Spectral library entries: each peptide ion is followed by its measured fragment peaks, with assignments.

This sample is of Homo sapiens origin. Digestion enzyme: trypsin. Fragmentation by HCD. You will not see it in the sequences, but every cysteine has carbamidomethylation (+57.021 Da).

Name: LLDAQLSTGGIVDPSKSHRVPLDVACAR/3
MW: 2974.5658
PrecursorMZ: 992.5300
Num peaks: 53
101.072 5 Q immonium
110.072 3 H immonium
120.081 3
129.102 5
136.076 3
155.081 1
159.077 4 internal TG
175.119 7 y1+
183.076 2
187.072 3 internal DA
197.129 1 internal VP
199.181 10 a2+
200.103 6 internal AQ
227.103 1
227.176 7 b2+
297.121 1
300.156 4 internal LDA
313.187 3 internal AQL
315.130 10 internal DAQ
317.184 1
342.202 13 b3+
383.191 1
385.244 1 a4+
413.239 4 b4+
428.212 11 internal LDAQ
430.265 1
496.278 1 internal PLDVA
524.275 1 b5-NH3+
541.296 5 b5+
576.291 23 y5+
690.864 1 y12++
693.375 1 internal PSKSHR
745.356 1
832.450 1
837.945 6 y15-H2O++
838.440 10 y15-NH3++
846.951 100 y15++
847.798 1
895.942 1 y16-NH3++
901.452 6 y8+
902.467 1
904.450 1 y16++
954.000 3 y17++
1000.524 1 y9+
1039.047 4 y19++
1067.573 7 y20++
1117.614 8
1118.091 7 y21++
1161.609 11 y22++
1218.149 6 y23++
1282.664 1
1283.138 1
2873.415 1
Reliability: secure, 99%